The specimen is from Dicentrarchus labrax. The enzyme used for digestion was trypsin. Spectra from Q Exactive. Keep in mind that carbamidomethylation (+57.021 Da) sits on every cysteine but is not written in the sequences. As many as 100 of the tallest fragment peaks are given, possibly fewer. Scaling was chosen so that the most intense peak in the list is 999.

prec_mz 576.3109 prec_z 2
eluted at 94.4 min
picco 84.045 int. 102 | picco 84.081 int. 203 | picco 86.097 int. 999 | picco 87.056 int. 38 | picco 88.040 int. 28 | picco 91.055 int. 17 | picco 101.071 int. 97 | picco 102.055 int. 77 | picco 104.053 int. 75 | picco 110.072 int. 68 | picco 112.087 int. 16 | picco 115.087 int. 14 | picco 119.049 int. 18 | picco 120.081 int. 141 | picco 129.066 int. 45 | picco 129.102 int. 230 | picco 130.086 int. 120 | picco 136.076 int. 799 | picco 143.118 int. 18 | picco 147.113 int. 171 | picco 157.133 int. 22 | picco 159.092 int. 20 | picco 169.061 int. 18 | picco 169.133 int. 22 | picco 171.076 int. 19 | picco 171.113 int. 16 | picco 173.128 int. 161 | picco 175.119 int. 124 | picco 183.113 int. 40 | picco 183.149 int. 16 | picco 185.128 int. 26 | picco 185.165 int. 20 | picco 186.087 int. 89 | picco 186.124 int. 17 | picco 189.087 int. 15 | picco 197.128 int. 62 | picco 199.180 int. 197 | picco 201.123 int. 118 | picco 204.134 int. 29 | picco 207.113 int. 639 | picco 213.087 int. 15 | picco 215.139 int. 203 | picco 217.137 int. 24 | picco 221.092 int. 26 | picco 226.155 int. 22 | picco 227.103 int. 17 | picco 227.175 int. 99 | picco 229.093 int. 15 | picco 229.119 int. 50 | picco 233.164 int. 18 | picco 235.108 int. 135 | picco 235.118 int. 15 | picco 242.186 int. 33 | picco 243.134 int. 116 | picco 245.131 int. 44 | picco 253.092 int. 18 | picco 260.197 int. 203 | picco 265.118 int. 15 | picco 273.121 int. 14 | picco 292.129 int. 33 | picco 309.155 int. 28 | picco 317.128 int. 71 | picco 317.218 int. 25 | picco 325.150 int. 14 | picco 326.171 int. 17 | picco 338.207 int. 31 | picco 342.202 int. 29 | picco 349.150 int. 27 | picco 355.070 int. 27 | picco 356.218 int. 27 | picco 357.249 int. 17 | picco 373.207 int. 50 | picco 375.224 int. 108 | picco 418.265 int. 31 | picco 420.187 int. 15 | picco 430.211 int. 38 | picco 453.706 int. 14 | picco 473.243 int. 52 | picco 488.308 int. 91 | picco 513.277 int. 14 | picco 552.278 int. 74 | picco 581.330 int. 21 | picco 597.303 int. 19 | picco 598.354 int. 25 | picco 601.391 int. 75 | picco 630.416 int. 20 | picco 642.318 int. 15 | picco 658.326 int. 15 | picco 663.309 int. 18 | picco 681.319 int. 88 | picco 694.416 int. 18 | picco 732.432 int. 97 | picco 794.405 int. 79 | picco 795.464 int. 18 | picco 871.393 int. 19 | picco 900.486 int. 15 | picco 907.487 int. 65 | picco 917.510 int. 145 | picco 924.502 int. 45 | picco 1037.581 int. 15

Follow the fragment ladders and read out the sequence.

At charge 2+, a precursor m/z of 576.3109 gives a neutral mass of 1150.607 Da.

The y series goes from the C-terminus, and its starting value is water plus a proton (19.018):
y1 147.113: +128.095 = K
y2 260.197: +113.084 = L/I
y3 375.224: +115.027 = D
y4 488.308: +113.084 = L/I
y5 601.391: +113.083 = L/I
y6 732.432: +131.041 = M
y8 917.510: +185.078 = a mass that would fit A + N, or G + Q
How far from the last y ion to MH+? 234.10 = a mass that would fit A + Y, or F + S, or H + P

Reading the b ions from the N-terminus, with a proton (1.007) as the start:
b2 235.108: +234.101 = a mass that would fit A + Y, or F + S, or H + P
b3 292.129: +57.021 = G
b4 420.187: +128.058 = Q

Together the steps give [234.101 Da]GQMLLDLK, with each open stretch written as its mass. L is written for L/I.

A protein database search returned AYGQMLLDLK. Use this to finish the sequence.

- AY: calculated 234.100, observed 234.101
Peptide mass: 1150.606 Da (calculated).

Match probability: 99%
Assignments: {"86.097": "immonium L/I", "136.076": "immonium Y", "207.113": "a2", "129.102": "y1-H2O", "84.081": "immonium K-NH3", "260.197": "y2", "199.180": "internal-LL-CO", "147.113": "y1", "917.510": "y8", "235.108": "b2", "130.086": "y1-NH3", "201.123": "internal-LD-CO", "375.224": "y3", "84.045": "immonium Q-NH3", "227.175": "internal-LL", "101.071": "immonium Q", "732.432": "y6", "488.308": "y4", "186.087": "internal-GQ", "104.053": "immonium M", "601.391": "y5", "317.128": "internal-GQM", "473.243": "internal-MLLD", "229.119": "internal-LD", "245.131": "internal-ML", "430.211": "internal-GQML", "242.186": "y2-H2O", "292.129": "b3", "342.202": "internal-LLD", "88.040": "immonium D", "349.150": "internal-YGQ", "221.092": "internal-YG", "217.137": "internal-ML-CO", "900.486": "y8-NH3", "420.187": "b4"}